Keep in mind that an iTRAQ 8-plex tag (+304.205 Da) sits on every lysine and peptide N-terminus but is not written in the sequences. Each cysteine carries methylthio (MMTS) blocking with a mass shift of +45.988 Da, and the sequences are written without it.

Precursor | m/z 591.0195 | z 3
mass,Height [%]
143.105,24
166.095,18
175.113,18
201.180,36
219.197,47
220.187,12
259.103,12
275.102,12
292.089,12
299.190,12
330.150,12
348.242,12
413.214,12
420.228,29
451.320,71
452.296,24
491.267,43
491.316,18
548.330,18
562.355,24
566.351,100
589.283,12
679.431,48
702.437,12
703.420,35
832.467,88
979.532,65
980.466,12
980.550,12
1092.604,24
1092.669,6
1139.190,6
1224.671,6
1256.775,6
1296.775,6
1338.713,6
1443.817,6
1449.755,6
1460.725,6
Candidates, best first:
1. DAVIEFLLDK - 0.99
Modified residues: only the fixed ones; Monoisotopic mass: 1770.0389 Da; Share of listed intensity explained: 56%; Cleavages seen: 7 of 9; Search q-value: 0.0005; From protein: Replication termination factor 2 (RTF2, Q9BY42); Location: 60-69; Precursor neutral mass: 1770.037 Da
Labelled peaks: 451.320 = y1 | 491.267 = b2 | 548.330 = y2-H2O | 562.355 = a3 | 566.351 = y2 | 679.431 = y3 | 703.420 = b4 | 832.467 = b5 | 979.532 = b6 | 1092.604 = b7

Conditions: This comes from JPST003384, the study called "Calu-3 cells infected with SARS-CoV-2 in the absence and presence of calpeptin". The sample was obtained from Homo sapiens. Proteins were cut into peptides with trypsin. Acquisition instrument: TripleTOF 5600.